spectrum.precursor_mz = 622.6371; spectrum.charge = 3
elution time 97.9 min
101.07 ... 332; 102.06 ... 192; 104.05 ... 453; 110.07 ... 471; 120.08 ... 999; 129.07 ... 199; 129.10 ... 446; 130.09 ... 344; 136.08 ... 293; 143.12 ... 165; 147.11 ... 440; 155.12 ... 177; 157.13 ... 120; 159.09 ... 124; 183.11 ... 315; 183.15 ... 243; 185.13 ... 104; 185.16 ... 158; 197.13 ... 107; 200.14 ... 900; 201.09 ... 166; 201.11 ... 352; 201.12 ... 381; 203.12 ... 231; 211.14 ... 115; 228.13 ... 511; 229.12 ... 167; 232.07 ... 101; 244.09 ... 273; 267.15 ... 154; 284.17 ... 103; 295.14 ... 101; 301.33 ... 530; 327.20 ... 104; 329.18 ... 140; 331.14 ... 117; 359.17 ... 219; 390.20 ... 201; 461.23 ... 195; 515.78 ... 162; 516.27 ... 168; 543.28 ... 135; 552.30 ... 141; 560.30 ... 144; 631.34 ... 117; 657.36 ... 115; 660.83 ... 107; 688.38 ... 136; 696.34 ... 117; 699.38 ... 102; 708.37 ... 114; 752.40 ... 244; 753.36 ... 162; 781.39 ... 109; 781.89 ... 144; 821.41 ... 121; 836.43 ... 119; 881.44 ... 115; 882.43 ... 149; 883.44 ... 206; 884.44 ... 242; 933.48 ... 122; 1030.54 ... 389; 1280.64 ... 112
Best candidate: NLMVQCFPPHYEIFK
Match probability: 90%
Mods: none
Theoretical neutral mass: 1864.9004 Da
Mass error: -5.9 ppm
Explained intensity: 46%
Cleavages seen: 8 of 14
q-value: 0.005
Protein's organism: Mus musculus
Residues the ladder does not order: N1-L2, V4-Q5, C6-F7, Y11-F14
Ion assignments: 120.08 -> imm(F), 200.14 -> a2, 228.13 -> b2, 110.07 -> imm(H), 104.05 -> imm(M), 129.10 -> y1-H2O, 147.11 -> y1, 1030.54 -> y8, 130.09 -> y1-NH3, 101.07 -> imm(Q), 136.08 -> imm(Y), 359.17 -> b3, 102.06 -> imm(E), 515.78 -> y8^2, 933.48 -> y7, 836.43 -> y6, 696.34 -> y11-NH3^2, 1280.64 -> y10, 699.38 -> y5

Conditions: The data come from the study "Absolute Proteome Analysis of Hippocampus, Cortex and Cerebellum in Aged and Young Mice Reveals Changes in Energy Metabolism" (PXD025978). Organism(s): Mus musculus. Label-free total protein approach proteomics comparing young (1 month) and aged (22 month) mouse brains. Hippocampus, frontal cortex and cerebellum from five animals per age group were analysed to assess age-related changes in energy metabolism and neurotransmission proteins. Sample conditions: strain: C57BL/10J; extract: SDS lysate, MED FASP LysC and trypsin digest. Digest: trypsin. Tandem mass spectra were obtained on Q Exactive HF by means of HCD fragmentation.